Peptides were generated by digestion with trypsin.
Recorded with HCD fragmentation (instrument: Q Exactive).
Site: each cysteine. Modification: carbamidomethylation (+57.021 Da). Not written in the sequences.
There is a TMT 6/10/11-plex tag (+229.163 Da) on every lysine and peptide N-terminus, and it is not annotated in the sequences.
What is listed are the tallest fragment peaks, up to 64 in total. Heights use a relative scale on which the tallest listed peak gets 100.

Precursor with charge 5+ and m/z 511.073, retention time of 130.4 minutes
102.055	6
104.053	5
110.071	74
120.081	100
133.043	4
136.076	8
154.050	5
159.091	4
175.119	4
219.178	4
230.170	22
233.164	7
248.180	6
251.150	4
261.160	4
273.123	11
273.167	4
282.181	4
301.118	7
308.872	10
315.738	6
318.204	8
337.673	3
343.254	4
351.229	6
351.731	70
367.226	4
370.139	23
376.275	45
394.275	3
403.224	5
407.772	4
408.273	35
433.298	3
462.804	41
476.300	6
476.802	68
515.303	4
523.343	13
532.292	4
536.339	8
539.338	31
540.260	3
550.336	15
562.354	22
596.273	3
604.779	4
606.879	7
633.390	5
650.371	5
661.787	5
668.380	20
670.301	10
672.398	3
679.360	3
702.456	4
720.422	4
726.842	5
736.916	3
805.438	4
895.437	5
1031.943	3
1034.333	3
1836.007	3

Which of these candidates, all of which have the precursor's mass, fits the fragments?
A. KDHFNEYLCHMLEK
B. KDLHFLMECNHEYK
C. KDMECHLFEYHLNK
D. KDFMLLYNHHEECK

Option B: KDLHFLMECNHEYK. Ion types: b and y; matched: 3 for A, 19 for B, 3 for C and 3 for D.

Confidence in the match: secure
What each peak is:
immonium E 102.06
immonium M 104.05
immonium H 110.07
immonium F 120.08
immonium C(cam) 133.04
immonium Y 136.08
cleaved tag 230.17
internal-FL-CO 233.16
internal-LH 251.15
internal-FL 261.16
b(4) 3+ 318.20
b(2) 2+ 351.73
b(5) 3+ 367.23
y(1) 376.28
y(4) 2+ 403.22
b(3) 2+ 408.27
b(4) 2+ 476.80
y(2) 539.34
y(6) 2+ 540.26
b(5) 2+ 550.34
y(7)-NH3 2+ 596.27
y(7) 2+ 604.78
b(6) 2+ 606.88
y(3)-H2O 650.37
y(8)-NH3 2+ 661.79
y(3) 668.38
y(8) 2+ 670.30
b(7) 2+ 672.40
b(2) 702.46
y(9) 2+ 726.84
b(8) 2+ 736.92
y(4) 805.44